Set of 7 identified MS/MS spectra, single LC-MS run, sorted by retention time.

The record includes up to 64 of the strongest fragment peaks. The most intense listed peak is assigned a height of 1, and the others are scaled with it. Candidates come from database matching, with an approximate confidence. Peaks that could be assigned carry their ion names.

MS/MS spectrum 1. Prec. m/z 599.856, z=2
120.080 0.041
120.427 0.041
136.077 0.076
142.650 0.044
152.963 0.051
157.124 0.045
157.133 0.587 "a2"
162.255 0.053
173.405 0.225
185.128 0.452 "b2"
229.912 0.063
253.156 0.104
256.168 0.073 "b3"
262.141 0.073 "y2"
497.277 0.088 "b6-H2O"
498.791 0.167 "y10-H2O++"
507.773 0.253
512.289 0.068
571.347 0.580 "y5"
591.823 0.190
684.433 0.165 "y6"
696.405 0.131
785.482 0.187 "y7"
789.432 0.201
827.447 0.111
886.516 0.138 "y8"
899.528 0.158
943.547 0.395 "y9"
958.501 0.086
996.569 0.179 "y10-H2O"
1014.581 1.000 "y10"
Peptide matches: {"AIAGTTIPLVDK": "99%"}

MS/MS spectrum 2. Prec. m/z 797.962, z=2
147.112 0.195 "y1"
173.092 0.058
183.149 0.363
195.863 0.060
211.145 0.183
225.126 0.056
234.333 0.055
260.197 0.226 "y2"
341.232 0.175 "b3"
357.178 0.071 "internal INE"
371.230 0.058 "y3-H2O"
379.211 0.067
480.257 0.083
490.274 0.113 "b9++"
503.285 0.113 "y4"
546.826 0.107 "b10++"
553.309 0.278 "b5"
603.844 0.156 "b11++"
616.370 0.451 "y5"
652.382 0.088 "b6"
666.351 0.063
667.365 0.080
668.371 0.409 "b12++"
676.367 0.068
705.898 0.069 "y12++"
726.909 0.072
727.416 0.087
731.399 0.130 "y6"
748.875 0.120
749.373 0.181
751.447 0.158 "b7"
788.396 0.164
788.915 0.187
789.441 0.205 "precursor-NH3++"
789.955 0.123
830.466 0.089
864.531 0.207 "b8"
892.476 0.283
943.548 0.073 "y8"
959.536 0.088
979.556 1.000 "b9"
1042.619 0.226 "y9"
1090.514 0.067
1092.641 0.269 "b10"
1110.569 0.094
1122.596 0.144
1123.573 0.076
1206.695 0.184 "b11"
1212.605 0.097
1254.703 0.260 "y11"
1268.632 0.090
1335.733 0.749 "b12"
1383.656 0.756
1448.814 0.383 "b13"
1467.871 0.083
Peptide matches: {"LARPDVVIDINELK": "99%"}

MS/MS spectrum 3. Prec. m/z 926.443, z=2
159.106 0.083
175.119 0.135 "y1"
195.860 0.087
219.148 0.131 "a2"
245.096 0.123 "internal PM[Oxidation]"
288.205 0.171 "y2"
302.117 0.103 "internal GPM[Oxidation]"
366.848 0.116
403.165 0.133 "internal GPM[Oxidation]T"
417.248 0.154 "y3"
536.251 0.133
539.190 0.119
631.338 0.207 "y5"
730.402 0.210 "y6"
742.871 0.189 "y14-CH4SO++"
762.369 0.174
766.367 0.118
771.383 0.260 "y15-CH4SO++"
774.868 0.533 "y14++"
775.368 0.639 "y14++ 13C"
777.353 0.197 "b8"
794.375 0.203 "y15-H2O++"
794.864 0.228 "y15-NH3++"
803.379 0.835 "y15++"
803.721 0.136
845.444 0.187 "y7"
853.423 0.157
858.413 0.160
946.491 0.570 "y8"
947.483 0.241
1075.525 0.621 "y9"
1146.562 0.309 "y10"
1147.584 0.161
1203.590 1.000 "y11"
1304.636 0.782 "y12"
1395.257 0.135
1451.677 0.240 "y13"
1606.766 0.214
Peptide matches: {"FVGPM[Oxidation]TGAETDVVDEIR": "99%"}

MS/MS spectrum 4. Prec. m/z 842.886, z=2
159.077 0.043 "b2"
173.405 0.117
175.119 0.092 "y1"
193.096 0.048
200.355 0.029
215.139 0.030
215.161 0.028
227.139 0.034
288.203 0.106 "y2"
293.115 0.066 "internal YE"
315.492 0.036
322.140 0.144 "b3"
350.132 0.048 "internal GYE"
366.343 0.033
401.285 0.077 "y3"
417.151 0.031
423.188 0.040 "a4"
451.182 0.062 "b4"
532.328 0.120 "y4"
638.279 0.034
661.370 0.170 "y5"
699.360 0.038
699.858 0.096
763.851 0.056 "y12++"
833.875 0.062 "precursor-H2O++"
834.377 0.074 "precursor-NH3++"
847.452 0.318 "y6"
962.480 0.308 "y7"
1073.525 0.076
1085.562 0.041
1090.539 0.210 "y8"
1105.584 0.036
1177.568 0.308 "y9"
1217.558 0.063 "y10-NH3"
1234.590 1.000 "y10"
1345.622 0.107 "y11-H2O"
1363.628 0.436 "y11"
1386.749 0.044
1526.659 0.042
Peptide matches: {"TGYEGSQDWEMILR": "99%"}

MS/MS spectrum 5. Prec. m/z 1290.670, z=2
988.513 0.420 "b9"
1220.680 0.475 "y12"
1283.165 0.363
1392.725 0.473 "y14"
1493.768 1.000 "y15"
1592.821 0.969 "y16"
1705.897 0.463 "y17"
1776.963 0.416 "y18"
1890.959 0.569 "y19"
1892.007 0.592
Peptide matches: {"YPNTTINAIVTGDGQSTLGALQAFK": "90%"}

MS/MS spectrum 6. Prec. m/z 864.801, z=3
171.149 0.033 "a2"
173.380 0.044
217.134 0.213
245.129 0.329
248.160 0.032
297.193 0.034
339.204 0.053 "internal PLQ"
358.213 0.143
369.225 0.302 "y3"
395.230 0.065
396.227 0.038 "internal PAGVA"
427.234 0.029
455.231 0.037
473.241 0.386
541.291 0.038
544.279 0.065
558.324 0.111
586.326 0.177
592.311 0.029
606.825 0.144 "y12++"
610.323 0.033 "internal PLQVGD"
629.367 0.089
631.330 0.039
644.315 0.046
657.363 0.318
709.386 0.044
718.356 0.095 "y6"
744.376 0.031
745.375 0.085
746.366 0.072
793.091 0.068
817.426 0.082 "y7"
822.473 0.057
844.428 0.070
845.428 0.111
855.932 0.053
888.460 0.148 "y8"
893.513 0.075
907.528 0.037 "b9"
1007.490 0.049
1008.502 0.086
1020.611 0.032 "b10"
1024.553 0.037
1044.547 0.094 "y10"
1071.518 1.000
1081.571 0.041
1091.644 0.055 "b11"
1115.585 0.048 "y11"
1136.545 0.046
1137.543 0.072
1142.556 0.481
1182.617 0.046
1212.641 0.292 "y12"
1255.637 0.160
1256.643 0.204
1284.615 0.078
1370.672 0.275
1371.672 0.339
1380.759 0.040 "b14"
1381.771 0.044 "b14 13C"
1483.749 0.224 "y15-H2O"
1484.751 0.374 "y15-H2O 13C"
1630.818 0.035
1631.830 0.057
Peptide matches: {"VVPLQVGDVIAMGTPAGVAVSFDPPR": "90%"}

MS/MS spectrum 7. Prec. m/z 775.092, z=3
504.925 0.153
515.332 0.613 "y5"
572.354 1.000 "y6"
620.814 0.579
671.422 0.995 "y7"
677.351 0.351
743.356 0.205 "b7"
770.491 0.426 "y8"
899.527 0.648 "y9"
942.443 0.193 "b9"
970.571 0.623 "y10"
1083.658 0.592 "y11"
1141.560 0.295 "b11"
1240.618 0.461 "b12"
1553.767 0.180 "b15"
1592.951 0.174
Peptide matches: {"TLDNEGLAQAQVLAEVVGGVLAR": "90%"}

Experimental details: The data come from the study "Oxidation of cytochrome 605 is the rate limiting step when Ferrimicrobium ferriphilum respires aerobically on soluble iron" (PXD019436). Sample organism: Ferrimicrobium acidiphilum DSM 19497. The study asks which respiratory proteins let the acidophilic actinobacterium Ferrimicrobium acidiphilum oxidise extracellular ferrous iron, combining in situ absorbance kinetics on intact cells with genomic and proteomic analysis. For the proteome, a single cell pellet was digested and fractionated offline into 12 fractions, each analysed by LC-MS/MS. Conditions of this sample: strain: DSM 19497; material: cells. Enzymatic digestion was performed using trypsin. Instrument: Orbitrap Fusion, HCD.